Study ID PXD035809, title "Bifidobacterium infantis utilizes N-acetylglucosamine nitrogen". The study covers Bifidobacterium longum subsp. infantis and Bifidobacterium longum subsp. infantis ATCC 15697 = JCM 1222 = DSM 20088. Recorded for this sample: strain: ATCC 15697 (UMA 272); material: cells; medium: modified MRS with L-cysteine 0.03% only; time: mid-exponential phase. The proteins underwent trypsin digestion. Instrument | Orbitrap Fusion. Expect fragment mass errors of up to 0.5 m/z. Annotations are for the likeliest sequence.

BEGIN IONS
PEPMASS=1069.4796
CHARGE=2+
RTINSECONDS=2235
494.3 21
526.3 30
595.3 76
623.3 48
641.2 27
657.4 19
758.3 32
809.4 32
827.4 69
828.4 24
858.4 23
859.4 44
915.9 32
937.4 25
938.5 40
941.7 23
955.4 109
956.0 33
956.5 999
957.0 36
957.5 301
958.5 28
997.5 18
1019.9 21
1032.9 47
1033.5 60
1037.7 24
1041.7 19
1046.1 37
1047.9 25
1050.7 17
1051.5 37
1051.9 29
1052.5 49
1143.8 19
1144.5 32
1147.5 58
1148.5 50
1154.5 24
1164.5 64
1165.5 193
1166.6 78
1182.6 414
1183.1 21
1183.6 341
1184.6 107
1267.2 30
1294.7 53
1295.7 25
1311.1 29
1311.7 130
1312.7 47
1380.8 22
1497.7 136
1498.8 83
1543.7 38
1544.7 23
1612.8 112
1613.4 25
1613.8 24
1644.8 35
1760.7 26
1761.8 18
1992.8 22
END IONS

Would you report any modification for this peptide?
No, there is none to report.

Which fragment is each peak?
494.3 y4 | 595.3 y5 | 758.3 y6 | 859.4 y7 | 956.5 y8 | 1183.6 y10 | 1311.7 y11 | 1497.7 y12 | 1612.8 y13 | 915.9 y15(2+) | 526.3 b5 | 641.2 b6 | 827.4 b7 | 955.4 b8 | 1182.6 b10 | 1380.8 b12 | 1543.7 b13 | 1644.8 b14 | 1294.7 y11-NH3 | 623.3 b6-H2O | 809.4 b7-H2O | 937.4 b8-H2O | 1164.5 b10-H2O | 1165.5 b10-NH3 | 1154.5 a10 | 828.4 b7 isotope | 1184.6 y10 isotope | 1295.7 y11-NH3 isotope | 1312.7 y11 isotope | 1498.8 y12 isotope | 1544.7 b13 isotope

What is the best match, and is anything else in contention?
SGYAFDWQNLPTYTEMSK (0.99)

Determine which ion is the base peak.
The ion observed at m/z 956.5 is y8. It represents the last 8 residues (PTYTEMSK), charge 1+.

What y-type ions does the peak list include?
y4, y5, y6, y7, y8, y10, y11, y12, y13 and y15.

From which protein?
Extracellular solute-binding protein, family 5 (Blon_0922, B7GQE2, Bifidobacterium longum), residues 528 to 545.